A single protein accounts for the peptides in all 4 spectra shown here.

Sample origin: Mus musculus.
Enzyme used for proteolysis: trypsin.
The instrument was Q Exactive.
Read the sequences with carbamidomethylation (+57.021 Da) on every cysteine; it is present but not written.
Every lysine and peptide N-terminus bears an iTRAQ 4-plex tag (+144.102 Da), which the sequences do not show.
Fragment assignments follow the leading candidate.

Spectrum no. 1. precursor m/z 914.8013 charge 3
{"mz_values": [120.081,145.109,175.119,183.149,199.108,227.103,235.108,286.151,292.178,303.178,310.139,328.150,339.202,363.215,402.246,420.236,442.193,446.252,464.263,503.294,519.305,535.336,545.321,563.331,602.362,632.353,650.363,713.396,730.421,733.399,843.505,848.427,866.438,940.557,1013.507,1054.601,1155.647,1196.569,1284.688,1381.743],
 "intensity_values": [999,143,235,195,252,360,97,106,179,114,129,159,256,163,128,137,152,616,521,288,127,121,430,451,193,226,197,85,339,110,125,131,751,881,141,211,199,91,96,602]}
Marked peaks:
ion	m/z
y1 +R	175.119
y2 +Q	303.178
y3 +V	402.246
y4 +T	503.294
y5 +V	602.362
y6 +Q	730.421
y7 +I	843.505
y8 +P	940.557
y9 +N	1054.601
y10 +T	1155.647
y11 +E	1284.688
y12 +P	1381.743
b1 +F	292.178
b2 +A	363.215
b3 +T	464.263
b4 +V	563.331
b5 +S	650.363
b7 +TD	866.438
b8 +F	1013.507
y2-NH3	286.151
y6-NH3	713.396
b3-H2O	446.252
b4-H2O	545.321
b5-H2O	632.353
b6-H2O	733.399
b7-H2O	848.427
b10-H2O	1196.569
a4	535.336
internal PE-CO	199.108
internal PE	227.103
internal SF	235.108
internal PET-H2O	310.139
internal PET	328.150
internal PIQ	339.202
internal PETN	442.193
imm. F	120.081
whole tag	145.109
Match: FATVSTDFNSFPETNPIQVTVQR
Estimated confidence: 99%

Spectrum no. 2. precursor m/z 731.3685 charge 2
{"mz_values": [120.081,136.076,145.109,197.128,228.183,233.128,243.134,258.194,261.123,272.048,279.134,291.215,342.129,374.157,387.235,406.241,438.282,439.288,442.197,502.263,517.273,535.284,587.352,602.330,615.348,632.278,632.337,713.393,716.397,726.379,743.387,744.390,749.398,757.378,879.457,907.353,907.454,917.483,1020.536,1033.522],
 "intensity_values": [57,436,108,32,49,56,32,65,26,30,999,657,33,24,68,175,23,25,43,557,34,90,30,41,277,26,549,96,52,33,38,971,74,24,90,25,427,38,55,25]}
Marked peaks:
ion	m/z
y2 +PY	279.134
y3 +Y	442.197
b1 +L	258.194
b2 +E	387.235
b3 +D	502.263
b4 +L	615.348
b5 +E	744.390
b6 +Y	907.454
b7 +L	1020.536
y2-H2O	261.123
b5-H2O	726.379
a4	587.352
a5	716.397
a6	879.457
internal LE	243.134
imm. Y	136.076
whole tag	145.109
Match: LEDLEYLYPY
Estimated confidence: 99%

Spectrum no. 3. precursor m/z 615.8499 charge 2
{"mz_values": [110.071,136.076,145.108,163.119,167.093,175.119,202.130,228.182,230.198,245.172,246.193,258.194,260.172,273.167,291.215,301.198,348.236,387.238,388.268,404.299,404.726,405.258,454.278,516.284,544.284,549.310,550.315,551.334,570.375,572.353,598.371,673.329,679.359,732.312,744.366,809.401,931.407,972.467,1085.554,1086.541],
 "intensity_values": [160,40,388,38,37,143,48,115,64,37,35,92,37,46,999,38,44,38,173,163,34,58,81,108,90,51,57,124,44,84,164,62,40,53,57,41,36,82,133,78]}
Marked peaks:
ion	m/z
y1 +K	291.215
y2 +P	388.268
b2 +VG	301.198
b5 +GGE	544.284
b6 +E	673.329
b7 +A	744.366
whole tag	145.108
Match: VGGGEEAVPK
Estimated confidence: 99%

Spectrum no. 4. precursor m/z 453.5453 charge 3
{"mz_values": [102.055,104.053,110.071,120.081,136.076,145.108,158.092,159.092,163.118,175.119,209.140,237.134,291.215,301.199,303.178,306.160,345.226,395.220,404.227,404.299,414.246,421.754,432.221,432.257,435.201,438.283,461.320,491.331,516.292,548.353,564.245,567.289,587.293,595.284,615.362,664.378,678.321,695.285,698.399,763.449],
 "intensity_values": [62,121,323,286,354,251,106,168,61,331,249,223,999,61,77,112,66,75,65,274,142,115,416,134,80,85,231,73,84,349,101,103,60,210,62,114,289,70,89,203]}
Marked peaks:
ion	m/z
y1 +R	175.119
y2 +M	306.160
y3 +E	435.201
y4 +E	564.245
y5 +M	695.285
b2 +TV	345.226
b3 +S	432.257
y1-NH3	158.092
b3-H2O	414.246
imm. E	102.055
imm. M	104.053
whole tag	145.108
Match: TVSMTMEEMR
Estimated confidence: 99%

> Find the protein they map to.
Fibronectin type III domain-containing protein 8 (Fndc8, Q9D2H8).

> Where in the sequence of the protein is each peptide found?
VGGGEEAVPK (8-17), FATVSTDFNSFPETNPIQVTVQR (272-294), TVSMTMEEMR (301-310), LEDLEYLYPY (312-321).

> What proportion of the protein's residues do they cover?
Covered: 53 of 321 residues = 17%.